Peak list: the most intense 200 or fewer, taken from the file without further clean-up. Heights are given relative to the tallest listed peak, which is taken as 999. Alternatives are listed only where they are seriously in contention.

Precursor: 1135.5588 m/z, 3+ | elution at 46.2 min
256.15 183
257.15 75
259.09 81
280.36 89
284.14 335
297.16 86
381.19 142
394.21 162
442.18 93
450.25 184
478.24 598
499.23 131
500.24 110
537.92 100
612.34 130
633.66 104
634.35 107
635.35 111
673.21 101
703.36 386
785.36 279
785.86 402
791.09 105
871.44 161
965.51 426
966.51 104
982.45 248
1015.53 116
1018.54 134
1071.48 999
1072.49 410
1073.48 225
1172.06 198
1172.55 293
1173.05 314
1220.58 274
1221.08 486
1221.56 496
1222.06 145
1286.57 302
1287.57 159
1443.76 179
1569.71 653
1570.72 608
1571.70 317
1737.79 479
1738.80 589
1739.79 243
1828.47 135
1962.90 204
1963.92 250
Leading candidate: GVSSPIAGPAQPPPWPQPAPWSQPAFYDSSER (0.90)
Molecular formula: C157H222N40O46; Calculated monoisotopic mass: 3403.6262 Da; Matched intensity: 64%; Backbone bonds with an ion: 8 of 31; Organism: Homo sapiens; Precursor neutral mass: 3403.655 Da; Order not shown by the fragments: G1-A7, G8-Q11, P13-W15, P16-Q17, P18-A19, P20-W21, S22-Q23, P24-R32
Peak assignments:
int. PAQ: 297.16
int. PPW: 381.19
int. PAQP: 394.21
int. PWSQ: 499.23
b7: 612.34
int. PPPWPQ: 703.36
y13 2+: 785.36
y13 2+ 13C: 785.86
b11: 965.51
b11 13C: 966.51
y9: 1071.48
y9 13C: 1072.49
y9 13C2: 1073.48
y20 2+: 1172.06
y20 2+ 13C: 1172.55
y20 2+ 13C2: 1173.05
y21 2+: 1220.58
y21 2+ 13C: 1221.08
y11: 1286.57
y11 13C: 1287.57
y13: 1569.71
y13 13C: 1570.72
y15: 1737.79
y15 13C: 1738.80
y17: 1962.90

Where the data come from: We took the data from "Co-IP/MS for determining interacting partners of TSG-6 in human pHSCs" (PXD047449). Organism: Homo sapiens. Recorded for this sample: material: primary hepatic stellate cells; treatment: vehicle (PBS); time: 1 h; extract: anti-His tag co-immunoprecipitation. The digestion used trypsin. How were the spectra acquired? On Orbitrap Fusion, using HCD.